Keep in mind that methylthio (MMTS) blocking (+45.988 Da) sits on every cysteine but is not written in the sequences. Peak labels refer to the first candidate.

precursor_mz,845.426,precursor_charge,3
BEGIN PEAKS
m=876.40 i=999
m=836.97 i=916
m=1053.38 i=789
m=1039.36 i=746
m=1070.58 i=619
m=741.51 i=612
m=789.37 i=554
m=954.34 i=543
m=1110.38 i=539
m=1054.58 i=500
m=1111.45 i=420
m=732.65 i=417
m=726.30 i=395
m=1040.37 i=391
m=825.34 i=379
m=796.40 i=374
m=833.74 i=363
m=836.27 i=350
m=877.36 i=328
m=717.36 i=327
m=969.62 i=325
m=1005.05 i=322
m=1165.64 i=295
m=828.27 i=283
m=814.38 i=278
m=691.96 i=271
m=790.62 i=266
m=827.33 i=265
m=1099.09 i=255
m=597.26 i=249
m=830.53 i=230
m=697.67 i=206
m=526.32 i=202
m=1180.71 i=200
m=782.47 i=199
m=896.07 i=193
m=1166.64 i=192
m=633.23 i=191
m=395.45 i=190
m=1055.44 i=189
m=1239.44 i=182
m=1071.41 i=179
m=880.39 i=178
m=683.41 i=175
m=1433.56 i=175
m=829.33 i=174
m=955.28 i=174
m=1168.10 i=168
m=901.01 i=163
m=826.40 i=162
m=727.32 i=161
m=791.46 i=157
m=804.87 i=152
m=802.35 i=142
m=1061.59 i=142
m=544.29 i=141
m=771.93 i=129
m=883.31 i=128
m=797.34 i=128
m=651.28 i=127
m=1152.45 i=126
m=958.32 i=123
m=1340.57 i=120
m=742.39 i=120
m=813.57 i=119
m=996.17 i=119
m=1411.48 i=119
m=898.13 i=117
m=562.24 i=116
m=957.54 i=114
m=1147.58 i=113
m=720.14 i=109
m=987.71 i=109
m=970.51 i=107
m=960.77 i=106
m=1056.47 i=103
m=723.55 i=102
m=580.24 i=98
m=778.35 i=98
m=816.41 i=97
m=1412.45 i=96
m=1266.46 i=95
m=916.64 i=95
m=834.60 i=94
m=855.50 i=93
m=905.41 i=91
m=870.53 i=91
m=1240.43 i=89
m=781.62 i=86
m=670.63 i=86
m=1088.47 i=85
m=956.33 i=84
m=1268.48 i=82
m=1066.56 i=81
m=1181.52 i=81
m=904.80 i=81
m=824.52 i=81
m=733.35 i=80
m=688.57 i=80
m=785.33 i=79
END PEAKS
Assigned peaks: y(5) (597.26), y(6) (726.30), y(7) (825.34), y(8) (954.34), y(9) (1053.38), y(10) (1152.45), y(11) (1266.46), y(15)²⁺ (833.74), y(16)²⁺ (898.13), y(22)²⁺ (1168.10), b(13) (1268.48), b(14)²⁺ (691.96), b(17)²⁺ (855.50), b(18)²⁺ (904.80), b(19)²⁺ (969.62), b(20)²⁺ (1005.05), b(21)²⁺ (1070.58), b(22)²⁺ (1099.09), b(23)²⁺ (1180.71), b(7)-H2O (651.28), y(4) or a(6) (526.32), b(15)²⁺ or y(21)³⁺ (741.51), y(6) isotope (727.32), y(7) isotope (826.40), y(8) isotope (955.28)
What it could be:
1) QALLGADAKDGEVNVVEVEAMGYR | 99%
Matched intensity: 31%; Bonds covered: 14 of 23; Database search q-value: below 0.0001; Observed mass: 2533.256 Da; Residues whose order the peaks leave open: Q1-A2, L3-A8, D10-V13

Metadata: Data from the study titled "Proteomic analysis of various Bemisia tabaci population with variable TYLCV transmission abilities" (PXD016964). The sample under study is from Bemisia tabaci. Sample conditions: material: whole adult insects; medium: cotton seedlings. The protein sample was treated with trypsin for digestion. MS instrument: LTQ Orbitrap Velos. Fragment m/z values are accurate only to about 0.5.